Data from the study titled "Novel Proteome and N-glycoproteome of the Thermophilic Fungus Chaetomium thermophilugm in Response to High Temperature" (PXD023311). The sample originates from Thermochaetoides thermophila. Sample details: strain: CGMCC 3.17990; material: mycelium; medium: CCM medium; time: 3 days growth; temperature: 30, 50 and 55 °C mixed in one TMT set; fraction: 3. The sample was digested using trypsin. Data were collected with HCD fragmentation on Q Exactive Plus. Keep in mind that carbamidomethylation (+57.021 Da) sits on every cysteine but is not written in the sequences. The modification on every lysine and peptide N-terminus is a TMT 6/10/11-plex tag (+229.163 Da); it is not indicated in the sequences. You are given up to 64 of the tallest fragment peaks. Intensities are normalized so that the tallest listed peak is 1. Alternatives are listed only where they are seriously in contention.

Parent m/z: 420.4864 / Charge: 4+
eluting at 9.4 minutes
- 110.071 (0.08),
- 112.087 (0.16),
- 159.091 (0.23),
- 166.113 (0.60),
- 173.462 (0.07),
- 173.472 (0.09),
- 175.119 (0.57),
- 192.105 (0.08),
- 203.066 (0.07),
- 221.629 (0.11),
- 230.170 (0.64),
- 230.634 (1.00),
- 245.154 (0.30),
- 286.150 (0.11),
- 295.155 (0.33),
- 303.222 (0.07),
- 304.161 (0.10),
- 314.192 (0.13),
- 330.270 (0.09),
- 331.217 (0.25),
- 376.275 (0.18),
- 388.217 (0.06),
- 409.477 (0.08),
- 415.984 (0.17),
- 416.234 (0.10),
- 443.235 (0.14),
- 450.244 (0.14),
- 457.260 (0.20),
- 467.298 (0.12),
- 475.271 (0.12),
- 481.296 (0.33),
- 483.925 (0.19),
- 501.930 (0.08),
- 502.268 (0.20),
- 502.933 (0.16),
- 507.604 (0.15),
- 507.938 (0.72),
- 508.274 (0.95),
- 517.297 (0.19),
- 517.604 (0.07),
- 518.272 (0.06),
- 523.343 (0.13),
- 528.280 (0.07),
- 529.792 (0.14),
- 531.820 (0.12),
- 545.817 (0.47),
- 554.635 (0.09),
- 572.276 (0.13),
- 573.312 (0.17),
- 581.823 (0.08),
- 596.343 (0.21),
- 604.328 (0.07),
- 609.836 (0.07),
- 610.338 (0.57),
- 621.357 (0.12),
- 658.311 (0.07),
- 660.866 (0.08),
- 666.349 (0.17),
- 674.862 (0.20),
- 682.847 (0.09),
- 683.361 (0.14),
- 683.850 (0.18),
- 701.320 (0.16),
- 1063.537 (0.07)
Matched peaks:
175.12 y1+
166.11 y2++
230.63 y3++
295.16 y4++
581.82 y7++
388.22 y7+++
450.24 y8+++
331.22 b1+
517.30 b2+
604.33 b3+
481.30 b4++
545.82 b5++
610.34 b6++
674.86 b7++
314.19 y2-NH3+
443.24 y3-NH3+
221.63 y3-H2O++
572.28 y4-NH3+
286.15 y4-H2O++
701.32 y5-NH3+
529.79 y6-NH3++
573.31 y7-NH3++
666.35 b7-NH3++
303.22 a1+
415.98 precursor-H2O++++
416.23 precursor-NH3++++
112.09 R-NH3 immonium
159.09 W immonium
230.17 tag ion
Best candidate: TWSKEEERR
Posterior probability: 99%
Mods: only the fixed ones
Chemical formula: C67[13C]8H121N19[15N]2O22
Monoisotopic mass: 1677.9204 Da
Intensity explained: 57%
Measured neutral mass: 1677.916 Da
Residues the ladder does not order: none